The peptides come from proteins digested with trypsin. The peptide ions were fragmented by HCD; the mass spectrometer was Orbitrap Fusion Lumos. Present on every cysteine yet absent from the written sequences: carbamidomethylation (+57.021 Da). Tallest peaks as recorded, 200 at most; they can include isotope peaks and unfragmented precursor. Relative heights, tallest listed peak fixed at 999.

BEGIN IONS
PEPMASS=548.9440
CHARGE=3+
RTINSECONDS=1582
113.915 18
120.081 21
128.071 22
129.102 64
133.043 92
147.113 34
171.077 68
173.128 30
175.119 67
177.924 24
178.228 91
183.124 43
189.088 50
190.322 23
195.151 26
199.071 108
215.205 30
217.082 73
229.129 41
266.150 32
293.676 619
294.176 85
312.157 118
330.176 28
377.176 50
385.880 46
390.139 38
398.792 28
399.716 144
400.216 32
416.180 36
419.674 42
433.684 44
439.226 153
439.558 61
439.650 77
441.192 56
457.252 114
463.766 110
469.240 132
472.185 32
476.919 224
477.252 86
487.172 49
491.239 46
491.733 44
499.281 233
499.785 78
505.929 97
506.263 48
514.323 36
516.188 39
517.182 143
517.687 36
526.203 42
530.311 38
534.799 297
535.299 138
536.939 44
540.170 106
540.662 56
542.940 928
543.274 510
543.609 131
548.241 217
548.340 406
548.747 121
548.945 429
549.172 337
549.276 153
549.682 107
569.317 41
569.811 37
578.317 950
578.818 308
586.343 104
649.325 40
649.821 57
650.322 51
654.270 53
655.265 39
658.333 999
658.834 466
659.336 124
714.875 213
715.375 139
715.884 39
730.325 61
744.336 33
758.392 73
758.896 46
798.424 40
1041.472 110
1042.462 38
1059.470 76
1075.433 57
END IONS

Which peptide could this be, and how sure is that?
{"ESLCSAAKPDAPSRR": "99%"}

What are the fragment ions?
133.04 imm C(cam), 175.12 y1, 189.09 a2, 199.07 b2-H2O, 217.08 b2, 293.68 y5^2, 294.18 y5^2 iso1, 312.16 b3-H2O, 399.72 y7^2, 400.22 y7^2 iso1, 439.23 y12^3, 439.56 y12^3 iso1, 463.77 y8^2, 472.19 b4-H2O, 476.92 y13^3, 477.25 y13^3 iso1, 499.28 y9^2, 499.79 y9^2 iso1, 505.93 y14^3, 506.26 y14^3 iso1, 534.80 y10^2, 535.30 y10^2 iso1, 542.94 parent-H2O^3, 543.27 parent-H2O^3 iso1, 543.61 parent-H2O^3 iso2, 548.95 parent^3, 549.28 parent^3 iso1, 569.32 y5-NH3, 578.32 y11^2, 578.82 y11^2 iso1, 586.34 y5, 649.33 y12-H2O^2, 649.82 y12-NH3^2, 650.32 y12-NH3^2 iso1, 658.33 y12^2, 658.83 y12^2 iso1, 659.34 y12^2 iso2, 714.88 y13^2, 715.38 y13^2 iso1, 758.39 y14^2, 758.90 y14^2 iso1, 798.42 y7, 1041.47 b10-H2O, 1042.46 b10-NH3, 1059.47 b10